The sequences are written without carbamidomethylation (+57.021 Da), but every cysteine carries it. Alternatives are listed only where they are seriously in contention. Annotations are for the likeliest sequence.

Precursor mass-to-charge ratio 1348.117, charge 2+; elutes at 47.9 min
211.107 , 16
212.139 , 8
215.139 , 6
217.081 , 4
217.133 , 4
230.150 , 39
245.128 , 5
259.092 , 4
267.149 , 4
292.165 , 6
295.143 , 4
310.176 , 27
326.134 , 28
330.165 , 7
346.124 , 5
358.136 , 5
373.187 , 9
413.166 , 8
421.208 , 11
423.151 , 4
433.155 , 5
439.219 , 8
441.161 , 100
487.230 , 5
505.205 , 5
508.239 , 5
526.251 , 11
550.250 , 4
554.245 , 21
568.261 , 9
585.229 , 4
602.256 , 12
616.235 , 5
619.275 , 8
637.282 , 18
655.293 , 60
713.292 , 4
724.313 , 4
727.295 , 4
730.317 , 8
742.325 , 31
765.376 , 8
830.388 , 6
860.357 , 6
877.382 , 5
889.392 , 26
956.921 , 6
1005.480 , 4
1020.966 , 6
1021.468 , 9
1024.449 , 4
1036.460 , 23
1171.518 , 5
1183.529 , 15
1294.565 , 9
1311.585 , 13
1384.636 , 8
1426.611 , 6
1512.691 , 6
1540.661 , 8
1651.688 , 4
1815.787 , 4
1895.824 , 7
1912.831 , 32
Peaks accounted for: {"310.176": "y(2) +YK", "439.219": "y(3) +E", "568.261": "y(4) +E", "742.325": "y(6) +SS", "889.392": "y(7) +F", "1036.460": "y(8) +F", "1183.529": "y(9) +F", "1311.585": "y(10) +Q", "1426.611": "y(11) +D", "1540.661": "y(12) +N", "1815.787": "y(14) +FQ", "1912.831": "y(15) +P", "956.921": "y(15)++", "211.107": "b(2) +LN[Ammonia-loss]", "326.134": "b(3) +D", "441.161": "b(4) +D", "554.245": "b(5) +L", "655.293": "b(6) +T", "1384.636": "b(12)", "1512.691": "b(13) +Q", "830.388": "b(14)++ +F", "1020.966": "b(17)++ +FFS", "292.165": "y(2)-H2O", "421.208": "y(3)-H2O", "550.250": "y(4)-H2O", "724.313": "y(6)-H2O", "1294.565": "y(10)-NH3", "1651.688": "y(13)-NH3", "1895.824": "y(15)-NH3", "423.151": "b(4)-H2O", "637.282": "b(6)-H2O", "765.376": "b(7)-H2O", "413.166": "a(4)", "526.251": "a(5)", "212.139": "internal TK-H2O", "215.139": "internal LT", "217.081": "internal SE", "217.133": "internal PF-CO", "230.150": "internal TK", "245.128": "internal PF", "259.092": "internal EE", "267.149": "internal FF-CO", "295.143": "internal FF", "330.165": "internal DLT", "346.124": "internal SEE", "358.136": "internal QND", "373.187": "internal PFQ", "433.155": "internal SSEE", "487.230": "internal PFQN", "505.205": "internal FQND", "602.256": "internal PFQND", "730.317": "internal PFQNDQ", "1021.468": "b(17)++ iso1"}
Best match: LN[Ammonia-loss]DDLTKPFQNDQFFFSSEEYK
Confidence: 75%
Alternatives: something else, 25%

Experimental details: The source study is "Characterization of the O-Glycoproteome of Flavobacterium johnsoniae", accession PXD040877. Sample source (organism): Flavobacterium johnsoniae UW101. Sample details: strain: UW101; extract: SDS-PAGE gel bands, trypsin digest. The digest was prepared with trypsin. The peptides were measured on Orbitrap Fusion Lumos.